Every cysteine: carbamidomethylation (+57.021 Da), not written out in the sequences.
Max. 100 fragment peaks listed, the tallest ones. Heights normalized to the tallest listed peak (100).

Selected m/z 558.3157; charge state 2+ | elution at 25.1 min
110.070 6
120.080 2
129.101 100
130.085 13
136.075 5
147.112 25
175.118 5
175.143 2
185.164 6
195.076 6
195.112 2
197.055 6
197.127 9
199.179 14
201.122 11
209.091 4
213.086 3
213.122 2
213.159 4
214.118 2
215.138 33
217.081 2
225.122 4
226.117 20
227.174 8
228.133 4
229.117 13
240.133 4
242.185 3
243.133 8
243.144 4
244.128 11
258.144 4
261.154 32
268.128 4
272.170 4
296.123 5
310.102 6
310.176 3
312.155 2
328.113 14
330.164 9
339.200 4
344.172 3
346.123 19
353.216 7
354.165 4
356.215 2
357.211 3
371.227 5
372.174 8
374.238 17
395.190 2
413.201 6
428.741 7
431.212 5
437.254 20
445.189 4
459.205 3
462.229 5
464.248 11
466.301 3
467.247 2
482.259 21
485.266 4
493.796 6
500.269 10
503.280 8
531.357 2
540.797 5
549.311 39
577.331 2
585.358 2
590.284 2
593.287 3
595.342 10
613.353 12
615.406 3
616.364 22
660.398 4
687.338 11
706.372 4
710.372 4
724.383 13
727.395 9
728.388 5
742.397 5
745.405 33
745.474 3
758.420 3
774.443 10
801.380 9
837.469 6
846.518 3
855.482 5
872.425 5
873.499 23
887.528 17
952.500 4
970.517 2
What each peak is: y1+ +K = 147.112, y2+ +N = 261.154, y3+ +I = 374.238, y4+ +E = 503.280, y5+ +L = 616.364, y6+ +E = 745.405, y7+ +K = 873.499, y7++ = 437.254, y8++ +L = 493.796, b2+ +EL = 243.133, b3+ +K = 371.227, b4+ +E = 500.269, b5+ +L = 613.353, b6+ +E = 742.397, b7+ +I = 855.482, b8++ +N = 485.266, y1-H2O+ = 129.101, y1-NH3+ = 130.085, y2-H2O+ = 243.144, y2-NH3+ = 244.128, y3-NH3+ = 357.211, y6-H2O+ = 727.395, y7-NH3++ = 428.741, b2-H2O+ = 225.122, b3-H2O+ = 353.216, b4-H2O+ = 482.259, b5-H2O+ = 595.342, b6-H2O+ = 724.383, b7-H2O+ = 837.469, b8-NH3+ = 952.500, a2+ = 215.138, a5+ = 585.358, prec-H2O++ = 549.311, IN internal = 228.133, KE-H2O internal = 240.133, LK internal = 242.185, KE internal = 258.144, ELE-H2O internal = 354.165, LEI internal = 356.215, ELE internal = 372.174
Sequences that fit:
* ELKELEINK (prob. 99%)
Modified residues: none
Molecular formula: C49H86N12O17
Calculated monoisotopic mass: 1114.6234 Da
Explained intensity: 62%
Backbone bonds with an ion: 8 of 8
Order not fixed by the main ion series: none

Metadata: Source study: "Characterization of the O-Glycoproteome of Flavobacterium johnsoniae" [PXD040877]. The origin of the sample is Flavobacterium johnsoniae UW101. The proteins underwent trypsin digestion. Measurements were performed with Orbitrap Fusion Lumos as the instrument.